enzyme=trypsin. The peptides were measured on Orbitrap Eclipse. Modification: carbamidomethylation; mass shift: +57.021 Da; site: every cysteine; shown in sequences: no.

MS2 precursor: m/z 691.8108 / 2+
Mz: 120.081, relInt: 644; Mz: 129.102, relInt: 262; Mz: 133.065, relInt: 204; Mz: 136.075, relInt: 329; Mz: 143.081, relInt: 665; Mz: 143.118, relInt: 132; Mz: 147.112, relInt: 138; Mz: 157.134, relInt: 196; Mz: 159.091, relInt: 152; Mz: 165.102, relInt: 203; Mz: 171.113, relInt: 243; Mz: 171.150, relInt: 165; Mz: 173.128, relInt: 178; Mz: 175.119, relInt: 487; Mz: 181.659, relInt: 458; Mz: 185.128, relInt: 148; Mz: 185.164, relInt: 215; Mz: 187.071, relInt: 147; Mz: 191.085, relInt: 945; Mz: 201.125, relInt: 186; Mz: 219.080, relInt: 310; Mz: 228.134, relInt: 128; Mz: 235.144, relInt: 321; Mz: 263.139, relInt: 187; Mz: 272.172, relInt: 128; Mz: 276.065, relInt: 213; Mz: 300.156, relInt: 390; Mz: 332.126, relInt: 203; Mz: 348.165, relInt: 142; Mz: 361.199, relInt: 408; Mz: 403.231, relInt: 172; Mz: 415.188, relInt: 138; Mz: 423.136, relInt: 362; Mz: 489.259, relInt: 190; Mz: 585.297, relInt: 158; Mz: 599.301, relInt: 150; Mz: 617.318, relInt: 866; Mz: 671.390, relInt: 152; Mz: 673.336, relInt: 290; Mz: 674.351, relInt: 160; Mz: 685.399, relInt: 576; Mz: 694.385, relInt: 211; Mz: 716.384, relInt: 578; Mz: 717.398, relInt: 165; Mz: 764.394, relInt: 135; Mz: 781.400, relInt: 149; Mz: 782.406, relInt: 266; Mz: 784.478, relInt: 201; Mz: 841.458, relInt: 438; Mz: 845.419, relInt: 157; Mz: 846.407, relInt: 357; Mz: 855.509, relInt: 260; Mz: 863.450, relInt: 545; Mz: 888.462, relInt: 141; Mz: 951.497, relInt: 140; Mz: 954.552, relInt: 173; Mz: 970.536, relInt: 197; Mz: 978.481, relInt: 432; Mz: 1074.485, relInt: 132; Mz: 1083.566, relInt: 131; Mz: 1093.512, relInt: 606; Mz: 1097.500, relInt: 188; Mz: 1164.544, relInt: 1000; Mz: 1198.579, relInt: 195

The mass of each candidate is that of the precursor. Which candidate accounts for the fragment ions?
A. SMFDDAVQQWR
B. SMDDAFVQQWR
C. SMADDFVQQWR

SMADDFVQQWR, labeled C.

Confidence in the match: 0.99
Interpreted peaks: 120.081: imm F, 159.091: imm W, 175.119: y(1), 191.085: a(2), 219.080: b(2), 361.199: y(2), 489.259: y(3), 599.301: y(4)-H2O, 617.318: y(4), 716.384: y(5), 863.450: y(6), 978.481: y(7), 1093.512: y(8), 1164.544: y(9)